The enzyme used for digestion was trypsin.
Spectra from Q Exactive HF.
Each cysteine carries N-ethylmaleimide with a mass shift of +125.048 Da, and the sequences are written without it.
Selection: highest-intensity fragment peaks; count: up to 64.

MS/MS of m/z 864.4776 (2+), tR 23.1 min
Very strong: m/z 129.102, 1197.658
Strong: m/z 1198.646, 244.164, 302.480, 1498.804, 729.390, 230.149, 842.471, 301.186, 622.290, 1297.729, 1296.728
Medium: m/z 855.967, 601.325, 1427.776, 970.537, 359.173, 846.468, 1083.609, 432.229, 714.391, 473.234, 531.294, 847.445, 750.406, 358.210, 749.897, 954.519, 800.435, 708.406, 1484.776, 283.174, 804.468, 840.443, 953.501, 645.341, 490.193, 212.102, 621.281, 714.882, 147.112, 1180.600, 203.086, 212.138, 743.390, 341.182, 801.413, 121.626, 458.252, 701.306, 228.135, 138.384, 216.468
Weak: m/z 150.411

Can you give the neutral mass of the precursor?
Taking the proton mass 1.00728 off the m/z and then multiplying by 2 gives 1726.941 Da.

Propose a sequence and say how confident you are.
TKAMVNLQIQKDNPK
Probability: 0.99
Lower-ranked matches: none in contention

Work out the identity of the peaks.
129.102 is y1-H2O, 147.112 is y1, 203.086 is internal-AM, 212.102 is internal-NP, 212.138 is b2-H2O, 228.135 is internal-NL, 230.149 is b2, 244.164 is y2, 283.174 is b3-H2O, 301.186 is b3, 341.182 is y3-NH3, 358.210 is y3, 432.229 is b4, 473.234 is y4, 531.294 is b5, 601.325 is y5, 645.341 is b6, 714.391 is y12 2+, 729.390 is y6, 749.897 is y13 2+, 750.406 is y13 2+ M+1, 842.471 is y7, 855.967 is parent-NH3 2+, 953.501 is y8-NH3, 970.537 is y8, 1083.609 is y9, 1197.658 is y10, 1296.728 is y11, 1297.729 is y11 M+1, 1427.776 is y12, 1484.776 is b13, 1498.804 is y13

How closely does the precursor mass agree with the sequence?
By calculation the m/z is 864.4773, which means an error of +0.4 ppm.

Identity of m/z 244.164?
m/z: 244.164 | Ion: y2 | Description: the last 2 residues (PK), charge 1+

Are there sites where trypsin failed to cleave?
2, C-terminal to K2 and K11.